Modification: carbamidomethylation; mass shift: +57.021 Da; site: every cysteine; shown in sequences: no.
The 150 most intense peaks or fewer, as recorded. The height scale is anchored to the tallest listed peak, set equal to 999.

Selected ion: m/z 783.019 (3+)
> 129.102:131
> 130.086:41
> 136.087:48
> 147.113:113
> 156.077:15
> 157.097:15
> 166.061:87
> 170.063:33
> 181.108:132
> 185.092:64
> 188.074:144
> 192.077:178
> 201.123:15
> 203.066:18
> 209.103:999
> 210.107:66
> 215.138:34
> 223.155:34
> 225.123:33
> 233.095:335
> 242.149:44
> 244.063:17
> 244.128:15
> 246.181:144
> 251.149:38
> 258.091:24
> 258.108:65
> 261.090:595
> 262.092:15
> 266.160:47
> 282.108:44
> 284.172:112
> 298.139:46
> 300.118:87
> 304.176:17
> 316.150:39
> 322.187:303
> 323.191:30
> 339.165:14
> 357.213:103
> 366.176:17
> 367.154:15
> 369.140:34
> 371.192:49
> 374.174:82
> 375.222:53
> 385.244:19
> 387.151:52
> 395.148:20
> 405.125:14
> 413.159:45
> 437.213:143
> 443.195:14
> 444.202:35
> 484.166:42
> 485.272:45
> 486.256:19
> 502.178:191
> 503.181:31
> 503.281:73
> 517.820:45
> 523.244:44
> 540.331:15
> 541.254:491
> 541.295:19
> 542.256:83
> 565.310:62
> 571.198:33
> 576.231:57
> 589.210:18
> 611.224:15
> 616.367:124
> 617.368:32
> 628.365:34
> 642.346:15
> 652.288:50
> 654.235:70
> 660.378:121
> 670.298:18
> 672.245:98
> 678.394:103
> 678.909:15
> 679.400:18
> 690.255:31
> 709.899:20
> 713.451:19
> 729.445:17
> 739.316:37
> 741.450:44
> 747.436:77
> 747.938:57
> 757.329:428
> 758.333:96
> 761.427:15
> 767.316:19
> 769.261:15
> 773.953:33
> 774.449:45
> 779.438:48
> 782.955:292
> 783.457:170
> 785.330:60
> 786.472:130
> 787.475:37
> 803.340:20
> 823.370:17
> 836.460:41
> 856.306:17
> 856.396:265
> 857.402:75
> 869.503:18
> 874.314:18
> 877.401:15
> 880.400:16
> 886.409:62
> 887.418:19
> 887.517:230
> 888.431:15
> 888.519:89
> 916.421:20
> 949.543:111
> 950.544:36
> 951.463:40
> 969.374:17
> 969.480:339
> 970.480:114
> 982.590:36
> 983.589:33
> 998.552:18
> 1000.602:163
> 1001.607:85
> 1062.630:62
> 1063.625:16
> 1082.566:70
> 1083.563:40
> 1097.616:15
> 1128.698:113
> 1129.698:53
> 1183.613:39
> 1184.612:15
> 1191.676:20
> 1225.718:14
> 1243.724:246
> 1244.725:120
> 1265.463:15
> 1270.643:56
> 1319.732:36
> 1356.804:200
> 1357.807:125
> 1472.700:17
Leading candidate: MELSDPSDSDSTILVSEPCHK
Confidence: 99%
Other contenders: none
Calculated monoisotopic mass: 2346.0355 Da; Share of listed intensity explained: 38%; Backbone bonds with an ion: 15 of 20; Stretches of unproven order: M1-E2, S4-D5, P6-D8, S9-D10
Peak assignments: b(2) at 261.090 | y(4) at 541.254 | y(6) at 757.329 | y(8) at 969.480 | a(2) at 233.095 | y(7) at 856.396 | internal PSDSD at 502.178 | y(1)-H2O at 129.102 | y(8) 13C at 970.480 | y(1) at 147.113 | y(2) at 284.172 | y(6) 13C at 758.333 | internal SDP at 300.118 | y(4) 13C at 542.256 | b(3) at 374.174 | y(7) 13C at 857.402 | y(9) at 1082.566 | y(16)++ at 886.409 | b(5) at 576.231 | y(11) at 1270.643 | internal SDPS at 387.151 | y(5)-H2O at 652.288 | y(2)-H2O at 266.160 | internal LSD-H2O at 298.139 | internal SDP-H2O at 282.108 | y(4)-H2O at 523.244 | y(1)-NH3 at 130.086 | y(8)-H2O at 951.463 | y(9) 13C at 1083.563 | y(10) at 1183.613 | internal LSD at 316.150 | y(6)-H2O at 739.316 | y(3) at 444.202 | internal PSDSD 13C at 503.181 | internal PCH at 395.148 | internal PSDSDS at 589.210 | y(5) at 670.298 | y(13) at 1472.700 | y(10) 13C at 1184.612 | b(2) 13C at 262.092 | y(16)-H2O++ at 877.401 | internal SDSD at 405.125 | b(4)-H2O at 443.195
Likely also present: AHIDKLTGILQEVK/2 at m/z 782.96, with b(2) at 209.103 | y(2) at 246.181 | b(3) at 322.187 | y(3) at 375.222 | b(4) at 437.213 | y(4) at 503.281 | b(5) at 565.310 | y(5) at 616.367 | b(6) at 678.394 | y(6) at 729.445 | b(7) at 779.438 | y(7) at 786.472 | b(8) at 836.460 | y(8) at 887.517 | b(9) at 949.543 | y(9) at 1000.602 | b(10) at 1062.630 | y(10) at 1128.698 | y(11) at 1243.724 | b(12) at 1319.732 | y(12) at 1356.804

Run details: Proteolysis: trypsin. The peptides were measured on Orbitrap Fusion.